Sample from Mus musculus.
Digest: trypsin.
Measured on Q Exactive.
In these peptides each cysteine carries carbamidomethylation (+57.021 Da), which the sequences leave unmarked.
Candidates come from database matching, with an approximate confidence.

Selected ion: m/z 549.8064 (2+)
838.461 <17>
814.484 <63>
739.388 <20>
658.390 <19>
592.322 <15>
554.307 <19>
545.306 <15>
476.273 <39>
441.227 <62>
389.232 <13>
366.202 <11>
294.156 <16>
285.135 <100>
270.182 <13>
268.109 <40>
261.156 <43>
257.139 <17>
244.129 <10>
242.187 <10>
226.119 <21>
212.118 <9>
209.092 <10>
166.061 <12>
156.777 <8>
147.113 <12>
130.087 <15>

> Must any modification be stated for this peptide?
Yes, formylation on K3.

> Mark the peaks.
* 147.113 = y1 +K
* 261.156 = y2 +N
* 545.306 = y5 +ANV
* 658.390 = y6 +I
* 814.484 = y7 +K(+27.99)
* 476.273 = y8 2+ +H
* 285.135 = b2 +FH
* 441.227 = b3 +K(+27.99)
* 554.307 = b4 +I
* 739.388 = b6 +AN
* 838.461 = b7 +V
* 130.087 = y1-NH3
* 244.129 = y2-NH3
* 257.139 = a2
* 242.187 = internal K(+27.99)I-CO
* 270.182 = internal K(+27.99)I
* 294.156 = internal HK(+27.99)

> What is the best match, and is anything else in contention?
{"FHK(+27.99)IANVNK": "very likely"}

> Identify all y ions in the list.
y1, y2, y5, y6, y7 and y8.

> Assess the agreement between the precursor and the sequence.
Compared with the calculated m/z (549.8064), the error amounts to +0.1 ppm.

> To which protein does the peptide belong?
Alpha-actinin-2 (Actn2, Q9JI91), residues 94 to 102; the same sequence is also encoded elsewhere (other genes: 1).